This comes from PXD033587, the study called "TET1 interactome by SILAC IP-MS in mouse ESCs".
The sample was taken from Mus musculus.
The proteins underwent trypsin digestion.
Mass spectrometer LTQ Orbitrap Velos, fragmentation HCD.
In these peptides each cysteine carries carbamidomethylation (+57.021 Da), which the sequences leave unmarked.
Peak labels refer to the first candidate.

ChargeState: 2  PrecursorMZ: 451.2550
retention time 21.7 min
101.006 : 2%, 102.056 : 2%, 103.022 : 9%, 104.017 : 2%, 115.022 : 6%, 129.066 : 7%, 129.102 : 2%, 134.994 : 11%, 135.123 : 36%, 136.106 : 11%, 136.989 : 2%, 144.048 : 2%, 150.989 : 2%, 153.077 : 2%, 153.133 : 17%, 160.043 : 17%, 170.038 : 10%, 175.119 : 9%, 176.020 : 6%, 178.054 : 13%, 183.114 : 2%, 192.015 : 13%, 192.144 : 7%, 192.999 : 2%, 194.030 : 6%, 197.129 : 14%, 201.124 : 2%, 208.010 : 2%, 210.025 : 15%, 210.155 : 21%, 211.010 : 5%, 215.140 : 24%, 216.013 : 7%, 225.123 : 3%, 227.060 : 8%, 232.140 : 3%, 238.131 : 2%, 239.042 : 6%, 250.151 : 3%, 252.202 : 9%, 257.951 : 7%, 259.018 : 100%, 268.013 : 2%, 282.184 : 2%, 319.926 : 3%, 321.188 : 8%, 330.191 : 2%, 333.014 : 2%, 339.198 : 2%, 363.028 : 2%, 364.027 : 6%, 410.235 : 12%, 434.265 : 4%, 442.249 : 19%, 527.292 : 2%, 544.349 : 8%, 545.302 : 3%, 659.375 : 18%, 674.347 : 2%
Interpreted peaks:
y1 +K(+6) 153.133
y2 +G 210.155
y3 +E 339.198
y4 +A 410.235
y5 +K(+6) 544.349
y6 +D 659.375
y6^2 330.191
y1-H2O 135.123
y1-NH3 136.106
y2-H2O 192.144
y3-H2O 321.188
b2-H2O 225.123
b4-NH3^2 238.131
b5-H2O 545.302
b6-H2O 674.347
a1 102.056
a2 215.140
prec-H2O^2 442.249
Possible identities: {"EIDK(+6)AEGK(+6)": "99%"}
Mods: a heavy SILAC label on K4 and a heavy SILAC label on K8
Molecular formula: C25[13C]12H64N10O15
Monoisotopic mass: 900.4955 Da
Bond coverage: 6 of 7
Protein match: Splicing factor 3A subunit 2 (Sf3a2, Q62203)
Residues: 187-194
Taxon: Mus musculus
Residues the ladder does not order: E1-I2